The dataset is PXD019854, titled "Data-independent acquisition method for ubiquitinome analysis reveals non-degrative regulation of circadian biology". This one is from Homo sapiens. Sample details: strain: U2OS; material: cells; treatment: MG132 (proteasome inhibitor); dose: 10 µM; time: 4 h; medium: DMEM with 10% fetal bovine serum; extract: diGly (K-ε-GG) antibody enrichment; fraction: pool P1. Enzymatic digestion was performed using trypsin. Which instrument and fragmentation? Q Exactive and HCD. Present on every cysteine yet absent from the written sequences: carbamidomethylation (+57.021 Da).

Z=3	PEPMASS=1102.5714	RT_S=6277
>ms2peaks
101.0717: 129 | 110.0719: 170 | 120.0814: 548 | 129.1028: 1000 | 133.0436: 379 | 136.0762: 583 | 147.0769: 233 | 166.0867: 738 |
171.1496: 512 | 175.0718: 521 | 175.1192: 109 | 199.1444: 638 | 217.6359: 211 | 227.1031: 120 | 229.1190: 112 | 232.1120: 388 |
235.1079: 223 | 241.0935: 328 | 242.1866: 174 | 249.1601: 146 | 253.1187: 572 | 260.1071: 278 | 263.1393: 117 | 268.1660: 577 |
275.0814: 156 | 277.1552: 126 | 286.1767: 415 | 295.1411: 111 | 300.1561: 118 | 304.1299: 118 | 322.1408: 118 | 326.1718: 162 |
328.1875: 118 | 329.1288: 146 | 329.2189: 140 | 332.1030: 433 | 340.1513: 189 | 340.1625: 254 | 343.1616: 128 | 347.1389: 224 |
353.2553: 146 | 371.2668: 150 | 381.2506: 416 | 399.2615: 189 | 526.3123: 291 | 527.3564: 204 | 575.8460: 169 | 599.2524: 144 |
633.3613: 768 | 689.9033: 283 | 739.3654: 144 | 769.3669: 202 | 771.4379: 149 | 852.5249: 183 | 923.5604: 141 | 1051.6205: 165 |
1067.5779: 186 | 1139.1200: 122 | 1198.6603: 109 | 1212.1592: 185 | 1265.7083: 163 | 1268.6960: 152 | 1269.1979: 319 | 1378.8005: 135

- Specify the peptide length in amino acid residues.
  Peptide length = 30 residues.

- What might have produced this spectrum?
  VVSLKPEVAQVDLYILGQADHFIGNCVSSF
Estimated probability: 0.99

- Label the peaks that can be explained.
  101.07 (imm. Q), 110.07 (imm. H), 120.08 (imm. F), 133.04 (imm. C(cam)), 136.08 (imm. Y), 147.08 (int(SS-CO)), 166.09 (y1), 171.15 (a2), 175.07 (int(SS)), 199.14 (b2), 227.10 (int(PE)), 229.12 (int(EV)), 232.11 (int(CV-CO)), 235.11 (y2-H2O), 242.19 (int(LK)), 249.16 (int(LY-CO)), 253.12 (y2), 260.11 (int(CV)), 268.17 (b3-H2O), 275.08 (int(NC)), 277.16 (int(LY)), 286.18 (b3), 300.16 (int(EVA)), 322.14 (y3-H2O), 326.17 (int(PEV)), 328.19 (int(VDL)), 329.13 (int(CVS-H2O)), 329.22 (int(SLK)), 332.10 (int(GNC)), 340.15 (y3), 343.16 (int(QVD)), 347.14 (int(CVS)), 371.27 (a4), 381.25 (b4-H2O), 399.26 (b4), 526.31 (b10^2), 527.36 (b5), 575.85 (b11^2), 599.25 (y5), 633.36 (b12^2), 689.90 (b13^2), 771.44 (b14^2), 852.52 (b8), 923.56 (b9), 1051.62 (b10), 1212.16 (b22^2), 1265.71 (b12), 1268.70 (b23^2), 1269.20 (b23^2 iso1), 1378.80 (b13)

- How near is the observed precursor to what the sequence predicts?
  Error in ppm: +3.7 (calculated m/z 1102.5673).

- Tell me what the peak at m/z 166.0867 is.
  Ion y1 is the peak at m/z 166.0867: the last residue (F), charge 1+.